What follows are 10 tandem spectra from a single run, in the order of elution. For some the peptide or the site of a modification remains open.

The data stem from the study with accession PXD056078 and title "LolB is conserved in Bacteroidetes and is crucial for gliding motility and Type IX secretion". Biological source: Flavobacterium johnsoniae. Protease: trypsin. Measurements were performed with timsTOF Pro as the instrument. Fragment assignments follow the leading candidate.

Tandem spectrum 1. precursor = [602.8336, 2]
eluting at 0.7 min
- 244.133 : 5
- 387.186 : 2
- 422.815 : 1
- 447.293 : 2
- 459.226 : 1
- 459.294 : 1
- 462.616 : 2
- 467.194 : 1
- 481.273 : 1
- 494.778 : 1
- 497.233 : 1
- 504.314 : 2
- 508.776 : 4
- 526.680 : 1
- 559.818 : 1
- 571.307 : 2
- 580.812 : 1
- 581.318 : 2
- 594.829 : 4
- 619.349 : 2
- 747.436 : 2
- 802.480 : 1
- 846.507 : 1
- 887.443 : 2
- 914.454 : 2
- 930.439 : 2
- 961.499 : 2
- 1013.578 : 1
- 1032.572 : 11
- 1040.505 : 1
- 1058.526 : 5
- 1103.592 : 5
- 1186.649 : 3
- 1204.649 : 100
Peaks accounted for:
244.133  b(3)
481.273  y(8)++
504.314  y(4)
619.349  y(5)
747.436  y(6)
846.507  y(7)
1032.572  y(9)
1103.592  y(10)
1204.649  p
Call: TAADVKDATK(+57.02)K
Probability: 60%
Other candidates: TAADVK(+57.02)DATKK - 5%
Precursor neutral mass: 1203.653 Da

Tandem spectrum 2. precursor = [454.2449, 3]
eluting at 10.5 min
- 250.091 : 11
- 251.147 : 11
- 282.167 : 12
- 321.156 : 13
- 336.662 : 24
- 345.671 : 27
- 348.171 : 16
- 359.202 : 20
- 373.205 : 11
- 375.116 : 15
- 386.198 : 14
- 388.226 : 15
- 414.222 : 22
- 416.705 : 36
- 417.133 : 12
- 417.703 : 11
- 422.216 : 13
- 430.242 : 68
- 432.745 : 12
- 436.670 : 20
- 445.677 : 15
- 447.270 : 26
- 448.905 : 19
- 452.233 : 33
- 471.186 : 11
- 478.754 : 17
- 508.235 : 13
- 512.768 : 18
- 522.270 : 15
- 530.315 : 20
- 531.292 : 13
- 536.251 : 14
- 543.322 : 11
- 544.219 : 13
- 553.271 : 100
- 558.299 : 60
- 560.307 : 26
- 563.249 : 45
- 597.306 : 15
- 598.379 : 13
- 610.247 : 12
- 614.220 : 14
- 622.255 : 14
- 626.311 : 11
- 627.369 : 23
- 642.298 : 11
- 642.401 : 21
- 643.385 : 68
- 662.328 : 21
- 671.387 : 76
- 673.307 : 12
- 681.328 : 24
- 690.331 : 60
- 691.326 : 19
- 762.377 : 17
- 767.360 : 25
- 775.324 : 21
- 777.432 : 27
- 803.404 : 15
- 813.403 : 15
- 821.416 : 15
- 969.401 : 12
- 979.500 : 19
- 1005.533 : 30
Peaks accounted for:
321.156  y(2)-NH3
336.662  y(5)-H2O++
345.671  y(5)++
359.202  b(3)
430.242  b(4)
452.233  y(3)
536.251  y(4)-NH3
553.271  y(4)
558.299  b(5)
643.385  a(6)
671.387  b(6)
673.307  y(5)-NH3
690.331  y(5)
803.404  y(6)
1005.533  b(9)-H2O
Call: RTTAQIHTNYR
Probability: 99%
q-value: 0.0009; Precursor neutral mass: 1359.713 Da; Order taken from the database: R1-T3, N9-R11

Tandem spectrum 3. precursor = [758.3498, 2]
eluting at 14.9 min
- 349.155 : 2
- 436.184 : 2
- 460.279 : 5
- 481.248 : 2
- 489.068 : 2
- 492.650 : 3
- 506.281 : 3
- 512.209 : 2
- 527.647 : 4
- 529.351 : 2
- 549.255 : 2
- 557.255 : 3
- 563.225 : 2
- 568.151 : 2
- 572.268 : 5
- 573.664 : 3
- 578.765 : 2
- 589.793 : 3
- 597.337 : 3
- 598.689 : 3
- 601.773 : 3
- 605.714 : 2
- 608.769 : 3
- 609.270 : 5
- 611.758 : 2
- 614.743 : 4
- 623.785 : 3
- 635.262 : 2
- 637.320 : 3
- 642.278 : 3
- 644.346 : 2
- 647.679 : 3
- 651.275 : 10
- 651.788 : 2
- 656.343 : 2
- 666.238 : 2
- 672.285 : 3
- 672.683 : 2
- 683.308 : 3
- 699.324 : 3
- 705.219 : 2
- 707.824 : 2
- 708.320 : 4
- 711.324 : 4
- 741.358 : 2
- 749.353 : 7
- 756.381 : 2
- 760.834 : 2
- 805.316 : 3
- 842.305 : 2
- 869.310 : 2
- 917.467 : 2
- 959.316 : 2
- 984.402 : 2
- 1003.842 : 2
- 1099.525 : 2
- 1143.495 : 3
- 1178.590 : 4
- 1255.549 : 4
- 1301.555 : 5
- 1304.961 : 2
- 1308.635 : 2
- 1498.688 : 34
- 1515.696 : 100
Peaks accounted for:
460.279  y(4)
557.255  b(6)-H2O
597.337  y(5)
642.278  y(12)-H2O++
651.275  y(12)++
672.285  b(7)-H2O
699.324  y(13)-NH3++
707.824  y(13)++
749.353  p-H2O++
805.316  b(8)
1143.495  y(10)
1301.555  y(12)
1515.696  p
Call: TIGTSDDN(+0.98)NHDVVK
Probability: 65%
Other candidates: TIGTSDDNN(+0.98)HDVVK - 15%
Precursor neutral mass: 1514.685 Da

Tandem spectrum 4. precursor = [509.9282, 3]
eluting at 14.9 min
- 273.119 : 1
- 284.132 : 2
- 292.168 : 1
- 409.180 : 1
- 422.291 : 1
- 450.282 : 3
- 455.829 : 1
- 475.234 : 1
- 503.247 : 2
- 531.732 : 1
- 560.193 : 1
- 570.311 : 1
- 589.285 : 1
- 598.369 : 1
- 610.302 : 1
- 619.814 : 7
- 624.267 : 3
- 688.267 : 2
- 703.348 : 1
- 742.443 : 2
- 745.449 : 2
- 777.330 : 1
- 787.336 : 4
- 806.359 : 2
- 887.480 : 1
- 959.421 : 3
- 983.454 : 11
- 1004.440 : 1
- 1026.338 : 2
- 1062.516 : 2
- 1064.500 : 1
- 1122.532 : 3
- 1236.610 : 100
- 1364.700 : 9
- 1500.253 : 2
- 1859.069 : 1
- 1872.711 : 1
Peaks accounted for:
273.119  y(2)-NH3
284.132  y(4)++
292.168  b(2)
450.282  int. PRPV
610.302  y(10)-NH3++
619.814  b(10)++
624.267  y(5)
787.336  y(6)
887.480  b(7)-NH3
983.454  y(8)
1122.532  y(9)-NH3
1236.610  y(10)
1364.700  y(11)
Call: YKPRPVYGYNDR
Probability: 99%
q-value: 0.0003; Precursor neutral mass: 1526.763 Da; Order taken from the database: P3-R4, P5-V6, Y9-N10, D11-R12

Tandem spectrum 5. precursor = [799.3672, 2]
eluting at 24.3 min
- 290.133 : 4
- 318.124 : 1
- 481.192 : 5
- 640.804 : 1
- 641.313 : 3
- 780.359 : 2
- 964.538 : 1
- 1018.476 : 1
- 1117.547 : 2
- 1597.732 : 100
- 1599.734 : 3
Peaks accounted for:
290.133  a(2)
318.124  b(2)
481.192  b(3)
640.804  y(10)++
1018.476  y(8)
1117.547  y(9)
1597.732  p
Call: MWYVAEQREEEK
Probability: 90%
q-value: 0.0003; Precursor neutral mass: 1596.720 Da; Order taken from the database: M1-W2, A5-K12

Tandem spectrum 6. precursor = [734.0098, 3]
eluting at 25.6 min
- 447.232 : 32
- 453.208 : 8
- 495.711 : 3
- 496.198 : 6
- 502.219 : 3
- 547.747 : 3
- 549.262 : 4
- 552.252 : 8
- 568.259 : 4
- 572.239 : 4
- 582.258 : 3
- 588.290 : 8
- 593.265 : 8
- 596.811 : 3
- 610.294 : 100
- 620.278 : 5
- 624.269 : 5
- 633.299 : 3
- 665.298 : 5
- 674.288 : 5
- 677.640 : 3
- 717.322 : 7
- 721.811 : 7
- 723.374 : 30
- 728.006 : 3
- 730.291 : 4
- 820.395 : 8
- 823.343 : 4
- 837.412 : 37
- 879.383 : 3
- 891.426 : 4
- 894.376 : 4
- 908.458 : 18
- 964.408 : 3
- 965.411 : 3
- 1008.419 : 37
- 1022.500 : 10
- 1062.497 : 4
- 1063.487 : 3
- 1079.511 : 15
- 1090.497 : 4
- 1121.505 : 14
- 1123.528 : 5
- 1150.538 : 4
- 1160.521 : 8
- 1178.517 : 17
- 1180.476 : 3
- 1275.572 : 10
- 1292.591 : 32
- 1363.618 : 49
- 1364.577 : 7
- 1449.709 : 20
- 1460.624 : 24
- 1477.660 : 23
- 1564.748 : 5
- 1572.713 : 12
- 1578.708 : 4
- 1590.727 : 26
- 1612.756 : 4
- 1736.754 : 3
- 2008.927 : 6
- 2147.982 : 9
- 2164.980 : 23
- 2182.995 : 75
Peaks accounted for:
447.232  y(4)
495.711  b(9)-H2O++
496.198  b(9)-NH3++
552.252  b(10)-H2O++
572.239  b(5)
588.290  y(11)-NH3++
593.265  y(5)-NH3
596.811  y(11)++
610.294  y(5)
723.374  y(6)
728.006  p-H2O+++
820.395  y(7)-NH3
823.343  b(7)
837.412  y(7)
891.426  y(8)-NH3
894.376  b(8)
908.458  y(8)
1008.419  b(9)
1022.500  y(9)
1062.497  y(10)-NH3
1079.511  y(10)
1121.505  b(10)
1160.521  b(11)-H2O
1178.517  b(11)
1292.591  b(12)
1363.618  b(13)
1460.624  b(14)-NH3
1477.660  b(14)
1572.713  b(15)-H2O
1590.727  b(15)
1736.754  b(16)-NH3
Call: TGSYYHNANLGNANIYSANR
Probability: 99%
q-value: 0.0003; Precursor neutral mass: 2199.008 Da; Order taken from the database: T1-Y5, H6-N7, S17-R20

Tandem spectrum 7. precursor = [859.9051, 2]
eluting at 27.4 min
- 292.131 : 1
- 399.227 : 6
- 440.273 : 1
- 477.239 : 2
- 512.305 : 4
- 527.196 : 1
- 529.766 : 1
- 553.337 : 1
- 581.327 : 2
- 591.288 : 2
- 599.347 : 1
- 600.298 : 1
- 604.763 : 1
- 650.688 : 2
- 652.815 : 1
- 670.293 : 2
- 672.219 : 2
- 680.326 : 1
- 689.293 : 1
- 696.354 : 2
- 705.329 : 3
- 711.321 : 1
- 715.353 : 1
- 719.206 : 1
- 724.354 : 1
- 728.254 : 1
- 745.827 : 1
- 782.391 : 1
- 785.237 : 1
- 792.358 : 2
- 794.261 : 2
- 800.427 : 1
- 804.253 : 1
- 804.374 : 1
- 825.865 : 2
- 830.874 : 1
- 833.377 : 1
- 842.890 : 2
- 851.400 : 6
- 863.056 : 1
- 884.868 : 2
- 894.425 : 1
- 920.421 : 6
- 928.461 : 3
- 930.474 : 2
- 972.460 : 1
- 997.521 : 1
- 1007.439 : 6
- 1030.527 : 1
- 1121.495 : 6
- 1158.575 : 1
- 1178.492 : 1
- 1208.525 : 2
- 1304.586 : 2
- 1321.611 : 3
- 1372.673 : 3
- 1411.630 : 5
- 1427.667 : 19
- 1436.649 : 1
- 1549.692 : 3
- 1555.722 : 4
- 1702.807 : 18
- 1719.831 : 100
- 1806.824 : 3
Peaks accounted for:
292.131  b(2)
689.293  b(6)
705.329  y(13)-H2O++
851.400  p-NH3++
1030.527  y(9)
1158.575  y(10)
1427.667  y(13)
1555.722  y(14)
Call: YQGPN(+0.98)QTGTYNLAYK
Probability: 30%
Precursor neutral mass: 1717.796 Da

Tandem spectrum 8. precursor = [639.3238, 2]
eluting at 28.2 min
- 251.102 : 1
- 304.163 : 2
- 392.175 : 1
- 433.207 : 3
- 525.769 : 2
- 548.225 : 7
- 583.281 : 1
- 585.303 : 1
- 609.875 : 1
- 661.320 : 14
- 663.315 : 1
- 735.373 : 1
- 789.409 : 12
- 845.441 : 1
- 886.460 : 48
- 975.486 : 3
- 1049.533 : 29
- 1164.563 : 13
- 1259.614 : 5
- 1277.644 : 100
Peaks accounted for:
304.163  y(2)
392.175  b(3)
433.207  y(3)
548.225  y(4)
661.320  y(5)
789.409  y(6)
845.441  b(7)
886.460  y(7)
1049.533  y(8)
1164.563  y(9)
1277.644  p
Call: IDYPKIDEER
Probability: 99%
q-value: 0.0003; Precursor neutral mass: 1276.633 Da; Order taken from the database: E9-R10

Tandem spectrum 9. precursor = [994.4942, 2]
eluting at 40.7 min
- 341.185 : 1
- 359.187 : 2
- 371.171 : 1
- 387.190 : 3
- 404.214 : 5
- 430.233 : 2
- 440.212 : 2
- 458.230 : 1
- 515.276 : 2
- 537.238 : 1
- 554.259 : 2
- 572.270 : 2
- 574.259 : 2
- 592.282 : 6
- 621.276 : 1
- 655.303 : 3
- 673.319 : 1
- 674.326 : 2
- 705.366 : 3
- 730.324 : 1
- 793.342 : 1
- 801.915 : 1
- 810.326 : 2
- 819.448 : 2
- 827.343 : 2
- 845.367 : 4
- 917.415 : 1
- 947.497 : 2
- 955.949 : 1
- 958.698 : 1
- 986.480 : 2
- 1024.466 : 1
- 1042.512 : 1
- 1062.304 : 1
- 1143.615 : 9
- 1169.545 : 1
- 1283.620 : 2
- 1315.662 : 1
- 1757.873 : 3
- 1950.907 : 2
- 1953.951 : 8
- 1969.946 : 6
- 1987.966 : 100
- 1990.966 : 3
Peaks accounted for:
387.190  b(4)
404.214  y(4)
430.233  a(5)
440.212  b(5)-H2O
458.230  b(5)
515.276  y(10)-NH3++
554.259  b(6)-H2O
572.270  b(6)
592.282  y(6)
655.303  b(7)-H2O
673.319  b(7)
705.366  y(7)
845.367  b(9)
947.497  y(9)
1024.466  b(11)-NH3
1143.615  y(11)
1283.620  b(13)
1315.662  y(13)
1757.873  y(18)
1987.966  p
Call: ETGVANTGDPVEIIGMGAEK
Probability: 99%
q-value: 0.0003; Precursor neutral mass: 1986.974 Da; Order taken from the database: E1-T2, G3-V4, G8-D9, P10-V11, E12-I13, G15-M16, G17-K20

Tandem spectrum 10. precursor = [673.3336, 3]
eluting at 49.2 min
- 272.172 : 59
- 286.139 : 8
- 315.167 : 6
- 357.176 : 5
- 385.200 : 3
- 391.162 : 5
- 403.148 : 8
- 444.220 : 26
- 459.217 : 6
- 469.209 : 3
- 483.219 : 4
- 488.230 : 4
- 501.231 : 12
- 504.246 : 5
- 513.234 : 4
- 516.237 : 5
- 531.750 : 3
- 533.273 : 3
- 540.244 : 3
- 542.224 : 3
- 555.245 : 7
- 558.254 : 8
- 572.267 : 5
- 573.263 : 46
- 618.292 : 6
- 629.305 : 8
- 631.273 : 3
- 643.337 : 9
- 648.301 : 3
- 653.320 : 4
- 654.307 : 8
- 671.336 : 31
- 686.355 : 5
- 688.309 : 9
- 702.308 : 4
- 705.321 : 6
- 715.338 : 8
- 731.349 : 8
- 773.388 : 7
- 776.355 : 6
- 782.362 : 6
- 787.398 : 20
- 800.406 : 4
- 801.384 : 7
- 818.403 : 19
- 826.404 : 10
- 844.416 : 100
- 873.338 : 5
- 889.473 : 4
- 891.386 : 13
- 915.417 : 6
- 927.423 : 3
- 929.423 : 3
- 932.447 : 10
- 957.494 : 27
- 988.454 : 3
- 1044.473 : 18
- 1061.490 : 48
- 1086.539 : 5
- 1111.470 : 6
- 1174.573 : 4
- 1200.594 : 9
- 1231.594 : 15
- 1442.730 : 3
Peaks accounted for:
272.172  y(2)
286.139  b(3)
315.167  int. SNL
357.176  b(4)
385.200  y(7)-H2O++
391.162  int. FNE
403.148  int. TEGD
444.220  y(4)
504.246  int. LFNE
540.244  b(6)-H2O
558.254  b(6)
573.263  y(5)
643.337  a(7)
653.320  b(7)-H2O
654.307  b(7)-NH3
671.336  b(7)
787.398  y(7)
801.384  b(8)-NH3
818.403  b(8)
826.404  y(8)-H2O
844.416  y(8)
915.417  b(9)-NH3
932.447  b(9)
957.494  y(9)
1061.490  b(10)
1086.539  y(10)
1174.573  b(11)
1200.594  y(11)
1231.594  b(12)
1442.730  y(13)-H2O
Call: AVDASNLFNEIGLTEGDPR
Probability: 98%
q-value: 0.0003; Precursor neutral mass: 2016.979 Da; Order taken from the database: A1-D3, S5-N6, L13-T14, G16-D17, P18-R19